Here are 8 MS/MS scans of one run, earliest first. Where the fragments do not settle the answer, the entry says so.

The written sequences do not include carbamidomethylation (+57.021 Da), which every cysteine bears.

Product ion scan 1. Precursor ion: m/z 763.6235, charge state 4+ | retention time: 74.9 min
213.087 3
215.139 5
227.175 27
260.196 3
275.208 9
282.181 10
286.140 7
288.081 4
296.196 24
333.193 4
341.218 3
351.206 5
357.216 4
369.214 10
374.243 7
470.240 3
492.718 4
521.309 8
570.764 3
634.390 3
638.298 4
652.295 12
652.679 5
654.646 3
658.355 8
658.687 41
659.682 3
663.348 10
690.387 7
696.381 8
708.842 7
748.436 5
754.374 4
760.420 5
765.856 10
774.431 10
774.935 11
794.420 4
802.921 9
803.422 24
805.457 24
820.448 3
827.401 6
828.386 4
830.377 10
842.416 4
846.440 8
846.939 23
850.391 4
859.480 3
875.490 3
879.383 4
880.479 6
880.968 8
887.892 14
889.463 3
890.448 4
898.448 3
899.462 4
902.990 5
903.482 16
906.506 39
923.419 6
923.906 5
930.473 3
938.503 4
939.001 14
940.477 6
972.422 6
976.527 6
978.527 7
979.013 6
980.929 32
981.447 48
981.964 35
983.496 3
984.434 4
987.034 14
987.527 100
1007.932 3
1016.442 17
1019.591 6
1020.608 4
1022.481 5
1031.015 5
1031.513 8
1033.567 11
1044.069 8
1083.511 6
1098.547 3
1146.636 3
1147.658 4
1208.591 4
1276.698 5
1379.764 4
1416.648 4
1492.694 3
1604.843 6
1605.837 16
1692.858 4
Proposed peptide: DFSHFVNHVGYINEDADAITGNLFNLK at M+1 (high, 99%)
Share of listed intensity explained: 26%
Ion assignments: y8 906.506, b17^2+ 980.929, y7 805.457, b18^2+ 1016.442, b15^2+ 887.892, b11^2+ 652.295, b14^2+ 830.377, b13^2+ 765.856, y4 521.309, b12^2+ 708.842, y3 374.243, b17-NH3^2+ 972.422, y9 1019.591, b16^2+ 923.419, b9 1083.511, y6 748.436, y12 1276.698, b15-NH3^2+ 879.383, y3-NH3 357.216, b8 984.434, b8^2+ 492.718, b12 1416.648, b10^2+ 570.764, y5 634.390, y8-NH3 889.463, y2 260.196, b18-NH3^2+ 1007.932

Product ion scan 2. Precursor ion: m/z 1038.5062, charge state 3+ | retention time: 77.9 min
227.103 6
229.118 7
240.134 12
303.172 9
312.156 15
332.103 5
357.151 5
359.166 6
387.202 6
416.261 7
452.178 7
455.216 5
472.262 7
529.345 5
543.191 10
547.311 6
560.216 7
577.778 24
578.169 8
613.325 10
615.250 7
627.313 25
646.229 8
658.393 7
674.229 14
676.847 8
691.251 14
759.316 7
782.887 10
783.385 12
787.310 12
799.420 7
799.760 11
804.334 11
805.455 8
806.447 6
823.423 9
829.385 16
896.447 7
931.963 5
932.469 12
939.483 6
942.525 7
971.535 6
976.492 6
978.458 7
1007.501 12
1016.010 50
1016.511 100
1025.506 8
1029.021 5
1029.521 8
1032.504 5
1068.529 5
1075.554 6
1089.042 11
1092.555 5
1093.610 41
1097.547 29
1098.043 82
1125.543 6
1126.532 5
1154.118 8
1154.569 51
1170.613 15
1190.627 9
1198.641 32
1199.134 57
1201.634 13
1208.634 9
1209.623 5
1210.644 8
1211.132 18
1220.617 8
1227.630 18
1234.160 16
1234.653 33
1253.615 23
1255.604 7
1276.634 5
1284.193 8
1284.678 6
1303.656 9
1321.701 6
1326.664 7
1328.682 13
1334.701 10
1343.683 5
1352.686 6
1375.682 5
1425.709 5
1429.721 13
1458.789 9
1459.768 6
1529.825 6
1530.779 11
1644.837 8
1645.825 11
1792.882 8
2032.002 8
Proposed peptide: LDGCNMLIYPAAFNTTTGPMHFELLQR at M+3 (medium, 75%); LDGCNMLIYPAAFN[Deamidated]TTTGPMHFELLQR at M+2 (very low, 25%)
The extra dalton could be deamidation or an isotope peak.
Ion assignments (first sequence): y18^2+ iso1 1016.511, y19^2+ iso1 1098.043, y18^2+ 1016.010, y19^2+ 1097.547, y10 1227.630, y9 1170.613, b6-NH3 674.229, b6 691.251, y11 1328.682, y21-H2O^2+ 1201.634, y12 1429.721, b7-NH3 787.310, internal PAA 240.134, y16^2+ iso1 932.469, y18-NH3^2+ 1007.501, y13 1530.779, b7 804.334, y19-NH3^2+ 1089.042, b5-NH3 543.191, y2 303.172, y21^2+ 1210.644, y6 805.455, y14 1644.837, y15^2+ 896.447, b2 229.118, y3 416.261, internal NMLI 472.262, y7 942.525, y5 658.393, b5 560.216, internal PAAF 387.202, internal GCN 332.103, y10-H2O 1209.623, y4 529.345, y16^2+ 931.963

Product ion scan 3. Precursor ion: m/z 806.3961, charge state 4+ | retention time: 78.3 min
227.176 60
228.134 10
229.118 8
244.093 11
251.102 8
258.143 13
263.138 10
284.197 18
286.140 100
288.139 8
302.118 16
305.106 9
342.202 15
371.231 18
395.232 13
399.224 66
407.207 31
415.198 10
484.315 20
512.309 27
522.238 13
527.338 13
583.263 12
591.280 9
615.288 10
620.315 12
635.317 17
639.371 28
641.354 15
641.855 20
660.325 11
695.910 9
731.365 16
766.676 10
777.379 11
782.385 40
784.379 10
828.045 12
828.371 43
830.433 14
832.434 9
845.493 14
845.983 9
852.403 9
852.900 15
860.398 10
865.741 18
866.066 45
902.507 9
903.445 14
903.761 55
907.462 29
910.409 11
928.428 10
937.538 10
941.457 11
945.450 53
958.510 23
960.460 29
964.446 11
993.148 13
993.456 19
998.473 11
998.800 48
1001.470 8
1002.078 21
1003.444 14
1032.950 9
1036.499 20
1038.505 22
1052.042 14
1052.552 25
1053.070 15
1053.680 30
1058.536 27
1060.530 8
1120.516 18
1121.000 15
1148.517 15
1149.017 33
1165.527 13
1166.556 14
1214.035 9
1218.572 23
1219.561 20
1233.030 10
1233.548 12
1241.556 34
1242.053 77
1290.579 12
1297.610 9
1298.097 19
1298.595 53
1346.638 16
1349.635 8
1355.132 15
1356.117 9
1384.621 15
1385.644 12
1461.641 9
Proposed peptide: ILDGLLLGEGPHWDDKN[Deamidated]QCLYFLDMTR at M+2 (medium, 80%); ILDGLLLGEGPHWDDKNQ[Deamidated]CLYFLDMTR at M+2 (very low, 5%)
Ion assignments (first sequence): internal LDG 286.140, y20^2+ 1242.053, b4 399.224, b2 227.176, y22^3+ 903.761, y7 945.450, y21^2+ 1298.595, y25^3+ 998.800, y21^3+ 866.066, y20^3+ 828.371, y6 782.385, y18^2+ 1149.017, y3 407.207, y24^3+ 960.460, y8 1058.536, b5 512.309, y9 1218.572, y26^3+ 1036.499, a5 484.315, a4 371.231, internal GLL 284.197, y17^2+ 1120.516, y5 635.317, y10 1346.638, internal WD 302.118, b3 342.202, y22^2+ 1355.132, y13^2+ 852.900, y15^2+ 1003.444, y4 522.238, y20-NH3^2+ 1233.548, internal N[Deamidated]Q 244.093, y14^2+ 910.409, y23^3+ 941.457, y20-H2O^2+ 1233.030, y7-NH3 928.428, y11 1461.641, internal LD 229.118

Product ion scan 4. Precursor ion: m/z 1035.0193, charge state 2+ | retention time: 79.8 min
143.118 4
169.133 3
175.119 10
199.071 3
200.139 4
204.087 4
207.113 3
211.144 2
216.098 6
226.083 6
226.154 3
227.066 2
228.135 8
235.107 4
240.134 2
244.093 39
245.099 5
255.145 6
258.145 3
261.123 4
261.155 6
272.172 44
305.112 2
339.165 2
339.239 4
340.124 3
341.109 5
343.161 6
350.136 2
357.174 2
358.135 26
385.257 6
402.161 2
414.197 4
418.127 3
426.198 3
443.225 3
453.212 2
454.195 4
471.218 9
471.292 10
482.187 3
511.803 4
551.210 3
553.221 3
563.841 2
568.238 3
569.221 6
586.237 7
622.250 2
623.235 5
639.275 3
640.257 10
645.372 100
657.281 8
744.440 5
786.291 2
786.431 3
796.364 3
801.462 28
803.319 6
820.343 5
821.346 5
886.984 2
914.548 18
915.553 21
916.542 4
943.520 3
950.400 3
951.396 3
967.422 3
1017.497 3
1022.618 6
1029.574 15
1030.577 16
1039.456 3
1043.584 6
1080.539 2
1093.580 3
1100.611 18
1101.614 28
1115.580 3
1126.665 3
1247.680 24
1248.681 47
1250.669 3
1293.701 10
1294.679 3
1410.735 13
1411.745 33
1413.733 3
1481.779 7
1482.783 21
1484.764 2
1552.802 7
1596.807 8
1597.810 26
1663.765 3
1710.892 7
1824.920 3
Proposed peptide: NENLDAYFADIGVPYIPR at M+2 (high, 99%)
Share of listed intensity explained: 80%
Ion assignments: y5 645.372, y11 iso1 1248.681, y2 272.172, b2 244.093, y12 iso1 1411.745, y7 801.462, y10 iso1 1101.614, b3 358.135, y14 iso1 1597.810, y11 1247.680, y13 iso1 1482.783, y8 iso1 915.553, y8 914.548, y10 1100.611, y9 iso1 1030.577, y9 1029.574, y12 1410.735, b6-NH3 640.257, y1 175.119, b4 471.218, internal NL 228.135, y14 1596.807, b6 657.281, y13 1481.779, b2-H2O 226.083, y3 385.257, b5-NH3 569.221, internal NLD 343.161, b7-NH3 803.319, y2-NH3 255.145, a2 216.098, b7 iso1 821.346, b3-NH3 341.109, y6 744.440, b7 820.343, internal NLDA 414.197, internal NL-CO 200.139, b4-NH3 454.195, internal AY 235.107, internal PY 261.123, b5-H2O 568.238, a4 443.225, internal AY-CO 207.113, b8 967.422, b6-H2O 639.275, b3-H2O 340.124, internal DAY 350.136, internal ENL-H2O 339.165, internal ENL 357.174, internal IP 211.144, b2-NH3 227.066, b4-H2O 453.212

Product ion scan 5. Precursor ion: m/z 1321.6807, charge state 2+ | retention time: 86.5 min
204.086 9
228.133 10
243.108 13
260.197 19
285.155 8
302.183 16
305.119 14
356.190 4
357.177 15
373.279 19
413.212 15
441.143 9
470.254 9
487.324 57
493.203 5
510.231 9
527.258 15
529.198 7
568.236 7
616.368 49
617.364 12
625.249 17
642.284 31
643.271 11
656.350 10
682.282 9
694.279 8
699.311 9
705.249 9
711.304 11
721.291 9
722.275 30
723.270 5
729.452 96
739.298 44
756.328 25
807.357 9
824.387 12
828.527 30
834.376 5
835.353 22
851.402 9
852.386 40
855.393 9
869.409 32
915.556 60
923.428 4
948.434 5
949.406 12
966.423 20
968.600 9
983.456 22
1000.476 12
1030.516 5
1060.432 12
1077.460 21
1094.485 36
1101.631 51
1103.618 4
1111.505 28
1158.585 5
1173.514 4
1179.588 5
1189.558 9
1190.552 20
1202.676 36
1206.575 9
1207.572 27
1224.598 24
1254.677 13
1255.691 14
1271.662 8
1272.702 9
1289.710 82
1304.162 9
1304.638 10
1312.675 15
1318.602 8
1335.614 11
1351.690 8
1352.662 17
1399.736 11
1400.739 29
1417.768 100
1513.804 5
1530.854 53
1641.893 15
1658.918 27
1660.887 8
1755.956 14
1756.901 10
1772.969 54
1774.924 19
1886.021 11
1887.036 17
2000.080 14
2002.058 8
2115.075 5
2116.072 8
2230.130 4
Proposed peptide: IGNQNDNLNQIQSTWSVLENLIK at M+1 (high, 99%)
Share of listed intensity explained: 69%
Ion assignments: y12 1417.768, y6 729.452, y11 1289.710, y8 915.556, y4 487.324, y15 1772.969, y13 1530.854, y9 1101.631, y5 616.368, b7-NH3 739.298, b8-NH3 852.386, b10-NH3 1094.485, y10 1202.676, b8 869.409, b6 642.284, y7 828.527, y12-NH3 1400.739, b10 1111.505, y14 1658.918, b11-NH3 1207.572, b7 756.328, b11 1224.598, b9 983.456, b9-NH3 966.423, y3 373.279, y2 260.197, b12 1352.662, y16 iso1 1887.036, prec-NH3^2+ 1312.675, b4 413.212, b5 527.258, internal LEN 357.177, y14-NH3 1641.893, y17 2000.080, internal NQ 243.108, y16 1886.021, internal NL 228.133, b8-H2O 851.402, b5-NH3 510.231, b11-H2O 1206.575, b3 285.155, internal LNQ 356.190

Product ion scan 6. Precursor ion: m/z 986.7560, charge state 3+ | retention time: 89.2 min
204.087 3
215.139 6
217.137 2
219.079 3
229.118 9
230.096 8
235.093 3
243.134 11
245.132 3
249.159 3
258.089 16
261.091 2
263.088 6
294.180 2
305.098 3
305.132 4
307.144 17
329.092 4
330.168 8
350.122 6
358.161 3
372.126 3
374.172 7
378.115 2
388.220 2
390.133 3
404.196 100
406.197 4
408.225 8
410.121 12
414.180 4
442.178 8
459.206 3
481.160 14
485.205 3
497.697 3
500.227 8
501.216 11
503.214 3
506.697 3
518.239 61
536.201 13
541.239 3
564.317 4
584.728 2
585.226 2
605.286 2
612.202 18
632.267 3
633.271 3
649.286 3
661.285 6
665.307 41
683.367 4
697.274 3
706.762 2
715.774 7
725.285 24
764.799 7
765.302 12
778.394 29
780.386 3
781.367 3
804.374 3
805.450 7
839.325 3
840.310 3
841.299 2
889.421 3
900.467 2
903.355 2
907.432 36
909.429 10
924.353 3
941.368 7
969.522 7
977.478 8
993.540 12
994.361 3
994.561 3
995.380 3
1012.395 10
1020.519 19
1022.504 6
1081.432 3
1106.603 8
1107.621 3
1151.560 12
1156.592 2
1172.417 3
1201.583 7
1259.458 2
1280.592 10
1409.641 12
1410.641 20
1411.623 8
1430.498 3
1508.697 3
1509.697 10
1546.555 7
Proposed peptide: MMM[Oxidation]AMIDTACSSTVEEMLEIFNPCK at M+3 (fairly high, 85%); M[Oxidation]MMAMIDTACSSTVEEMLEIFNPCK at M+3 (very low, 10%)
The fragments leave the site open.
Share of listed intensity explained: 70%
Ion assignments (first sequence): y3 404.196, y4 518.239, y5 665.307, y7 907.432, y6 778.394, b6 725.285, y11 iso1 1410.641, y8 1020.519, b5 612.202, y2 307.144, internal PC 258.089, b4 481.160, b3 410.121, y9 1151.560, y11 1409.641, internal LE 243.134, y4-NH3 501.216, b9 1012.395, y10 1280.592, y12 iso1 1509.697, internal ID 229.118, y4-H2O 500.227, internal PC-CO 230.096, internal IDT 330.168, b8 941.368, internal EML 374.172, b2 263.088, b6-CH4SO 661.285, internal MM[Oxidation]A 350.122, internal LE-CO 215.139, internal M[Oxidation]A 219.079, y7-H2O 889.421, y12 1508.697, b7 840.310, internal EEML 503.214, internal MI 245.132, b10 1172.417, a2 235.093, internal TVEE 459.206, internal EEM 390.133, internal VEE 358.161, b11 1259.458, internal EM 261.091, internal MI-CO 217.137

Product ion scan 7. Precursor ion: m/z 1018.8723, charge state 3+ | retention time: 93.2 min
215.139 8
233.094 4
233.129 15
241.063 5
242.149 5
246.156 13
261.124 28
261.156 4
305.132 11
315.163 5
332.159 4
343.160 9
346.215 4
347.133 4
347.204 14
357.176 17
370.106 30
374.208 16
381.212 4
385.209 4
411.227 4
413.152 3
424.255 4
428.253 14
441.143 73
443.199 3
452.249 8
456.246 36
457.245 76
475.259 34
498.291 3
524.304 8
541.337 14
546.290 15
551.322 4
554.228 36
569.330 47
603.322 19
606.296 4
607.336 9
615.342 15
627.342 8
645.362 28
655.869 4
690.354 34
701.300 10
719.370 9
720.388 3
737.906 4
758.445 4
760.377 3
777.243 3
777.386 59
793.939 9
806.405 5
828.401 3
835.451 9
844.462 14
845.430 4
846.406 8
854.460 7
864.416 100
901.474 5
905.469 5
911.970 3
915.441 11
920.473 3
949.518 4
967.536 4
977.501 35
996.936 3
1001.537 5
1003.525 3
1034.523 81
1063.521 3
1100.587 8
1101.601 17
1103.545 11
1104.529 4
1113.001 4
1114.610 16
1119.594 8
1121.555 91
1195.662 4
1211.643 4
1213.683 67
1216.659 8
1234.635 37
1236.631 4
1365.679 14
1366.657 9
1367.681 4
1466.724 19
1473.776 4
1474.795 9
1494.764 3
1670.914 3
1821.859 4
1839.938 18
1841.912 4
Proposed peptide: LAGDVLPSTLFVPYITMLSGLSSSQQTAR at M+2 (high, 99%)
Share of listed intensity explained: 64%
Ion assignments: y8 864.416, y11 1121.555, y10 1034.523, b12 1213.683, y7 777.386, b6 569.330, y12 1234.635, b5 456.246, y9 977.501, y4 475.259, y6 690.354, internal PSTLFV 645.362, internal PY 261.124, y5 603.322, y14 1466.724, y17 1839.938, b4 357.176, b11 1114.610, internal PYI 374.208, internal PY-CO 233.129, internal PSTLF 546.290, a5 428.253, y3 347.204, a6 541.337, y13 1365.679, y2 246.156, y11-H2O 1103.545, internal AGDV 343.160, y8-H2O 846.406, internal TL 215.139, b9 854.460, b3 242.149, b10 967.536, internal TM 233.094, b12-H2O 1195.662, y11-NH3 1104.529, internal PYITM 606.296, internal GDVL 385.209, b6-H2O 551.322, y17^2+ 920.473

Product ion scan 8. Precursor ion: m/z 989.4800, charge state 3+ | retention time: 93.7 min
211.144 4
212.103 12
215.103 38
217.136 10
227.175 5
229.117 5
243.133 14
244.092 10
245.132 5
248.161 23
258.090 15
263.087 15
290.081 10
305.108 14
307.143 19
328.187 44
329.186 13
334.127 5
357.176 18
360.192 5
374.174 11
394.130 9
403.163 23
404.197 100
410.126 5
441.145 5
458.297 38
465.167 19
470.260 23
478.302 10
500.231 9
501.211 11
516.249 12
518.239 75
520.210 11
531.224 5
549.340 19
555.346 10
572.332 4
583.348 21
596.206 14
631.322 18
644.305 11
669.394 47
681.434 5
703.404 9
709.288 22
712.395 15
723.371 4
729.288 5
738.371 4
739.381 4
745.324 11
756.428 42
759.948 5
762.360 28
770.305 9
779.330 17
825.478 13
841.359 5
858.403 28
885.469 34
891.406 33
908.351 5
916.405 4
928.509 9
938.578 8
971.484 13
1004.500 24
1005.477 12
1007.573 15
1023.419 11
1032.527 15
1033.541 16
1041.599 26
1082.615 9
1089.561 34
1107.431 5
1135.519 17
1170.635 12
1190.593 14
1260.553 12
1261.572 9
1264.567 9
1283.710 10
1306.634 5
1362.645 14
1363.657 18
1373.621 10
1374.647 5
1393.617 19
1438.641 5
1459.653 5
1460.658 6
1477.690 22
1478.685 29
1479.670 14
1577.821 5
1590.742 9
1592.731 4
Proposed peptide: DVLMGDNILCELIDGDTGFESPNPITK at M+3 (high, 99%)
Share of listed intensity explained: 36%
Ion assignments: y6 669.394, b3 328.187, y7 756.428, b2 215.103, y4 458.297, y8 885.469, y10 1089.561, y14 iso1 1478.685, b8 858.403, internal LCE 403.163, y2 248.161, y14 1477.690, y13 iso1 1363.657, y9 1032.527, y11 1190.593, y13 1362.645, b9 971.484, b5 516.249, b11 1260.553, b7 745.324, y12-H2O^2+ 644.305, b12 1373.621, y15 1590.742, y14-NH3 1460.658, y14-H2O 1459.653, y5 572.332

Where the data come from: Sample species: Psylliodes chrysocephalus. Sample conditions: material: whole body, adult females (pool of 4). Digestion: trypsin. The instrument in this experiment was Q Exactive; ions were fragmented by HCD.